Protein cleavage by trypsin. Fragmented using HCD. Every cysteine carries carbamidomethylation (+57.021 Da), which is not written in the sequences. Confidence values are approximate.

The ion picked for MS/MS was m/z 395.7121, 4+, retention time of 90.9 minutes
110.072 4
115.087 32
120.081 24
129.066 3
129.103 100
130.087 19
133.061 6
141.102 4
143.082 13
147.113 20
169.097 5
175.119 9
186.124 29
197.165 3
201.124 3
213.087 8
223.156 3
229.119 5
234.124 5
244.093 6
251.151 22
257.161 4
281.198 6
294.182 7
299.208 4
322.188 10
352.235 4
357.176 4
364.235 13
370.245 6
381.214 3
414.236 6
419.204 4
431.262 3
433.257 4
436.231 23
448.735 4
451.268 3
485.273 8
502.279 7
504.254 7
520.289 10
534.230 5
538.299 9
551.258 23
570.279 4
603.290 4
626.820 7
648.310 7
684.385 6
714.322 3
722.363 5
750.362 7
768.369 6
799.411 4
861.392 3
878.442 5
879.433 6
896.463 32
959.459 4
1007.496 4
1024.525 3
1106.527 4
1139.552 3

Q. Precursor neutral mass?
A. Using (m/z − 1.00728) × 4, the mass is 1578.819 Da.

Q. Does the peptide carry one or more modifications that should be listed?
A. Nope.

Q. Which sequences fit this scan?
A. AAGKLDQPDRFSFK [0.99]

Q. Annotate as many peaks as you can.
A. {"a2": 115.087, "imm F": 120.081, "y1-H2O": 129.103, "y1-NH3": 130.087, "b2": 143.082, "y1": 147.113, "internal-AGK": 257.161, "y2": 294.182, "internal-GKL": 299.208, "internal-LDQ": 357.176, "internal-AGKL": 370.245, "y3": 381.214, "internal-GKLD": 414.236, "internal-DRF": 419.204, "internal-KLDQ": 485.273, "y8-NH3 2+": 504.254, "b6-H2O": 538.299, "y9 2+": 570.279, "internal-PDRFS": 603.290, "y10 2+": 626.820, "y5": 684.385, "internal-PDRFSF": 750.362, "y6": 799.411, "b9-H2O": 878.442, "y8-NH3": 1007.496, "y8": 1024.525, "y9": 1139.552}